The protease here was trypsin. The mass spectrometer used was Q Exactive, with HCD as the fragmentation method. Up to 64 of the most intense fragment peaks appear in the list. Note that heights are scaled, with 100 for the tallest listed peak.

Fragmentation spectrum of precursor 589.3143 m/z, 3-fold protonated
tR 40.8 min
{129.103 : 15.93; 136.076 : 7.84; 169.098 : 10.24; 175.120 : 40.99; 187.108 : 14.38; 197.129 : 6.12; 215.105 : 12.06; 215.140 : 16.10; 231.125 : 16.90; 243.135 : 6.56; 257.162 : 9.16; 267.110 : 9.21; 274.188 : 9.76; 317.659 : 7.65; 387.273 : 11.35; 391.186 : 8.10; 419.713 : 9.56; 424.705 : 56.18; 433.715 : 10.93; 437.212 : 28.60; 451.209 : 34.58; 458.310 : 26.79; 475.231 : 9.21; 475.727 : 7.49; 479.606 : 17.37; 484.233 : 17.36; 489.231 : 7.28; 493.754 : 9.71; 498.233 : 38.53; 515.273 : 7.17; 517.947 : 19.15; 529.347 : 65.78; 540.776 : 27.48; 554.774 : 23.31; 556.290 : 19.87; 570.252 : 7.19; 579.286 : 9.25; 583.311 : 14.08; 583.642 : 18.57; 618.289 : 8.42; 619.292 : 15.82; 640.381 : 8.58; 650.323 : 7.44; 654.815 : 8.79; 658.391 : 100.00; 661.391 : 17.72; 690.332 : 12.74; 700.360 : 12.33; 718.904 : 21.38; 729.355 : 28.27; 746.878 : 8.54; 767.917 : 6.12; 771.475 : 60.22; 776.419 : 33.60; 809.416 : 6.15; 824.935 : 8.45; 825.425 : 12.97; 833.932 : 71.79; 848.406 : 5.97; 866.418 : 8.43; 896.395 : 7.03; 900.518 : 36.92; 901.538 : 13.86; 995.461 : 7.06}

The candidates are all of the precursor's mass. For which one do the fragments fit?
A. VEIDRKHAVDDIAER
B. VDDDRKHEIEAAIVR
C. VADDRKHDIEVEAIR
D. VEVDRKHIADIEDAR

VDDDRKHEIEAAIVR, choice B.

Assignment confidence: near certain
Marked peaks: y1 = 175.12 | y2 = 274.19 | y3 = 387.27 | y4 = 458.31 | y5 = 529.35 | y6 = 658.39 | y7 = 771.48 | y8 = 900.52 | y11^2 = 661.39 | y12^2 = 718.90 | y12^3 = 479.61 | y13^2 = 776.42 | y13^3 = 517.95 | y14^2 = 833.93 | y14^3 = 556.29 | b2 = 215.11 | b6 = 729.36 | b7 = 866.42 | b7^2 = 433.72 | b8 = 995.46 | b8^2 = 498.23 | b9^2 = 554.77 | b10^2 = 619.29 | b11^2 = 654.82 | b12^2 = 690.33 | b13^2 = 746.88 | y2-NH3 = 257.16 | y6-H2O = 640.38 | y14-H2O^2 = 824.94 | y14-NH3^2 = 825.43 | b7-H2O = 848.41 | b7-H2O^2 = 424.71 | b8-H2O^2 = 489.23 | a2 = 187.11 | precursor-H2O^3 = 583.31 | precursor-NH3^3 = 583.64 | int(EI-CO) = 215.14 | int(EI) = 243.14 | int(HE) = 267.11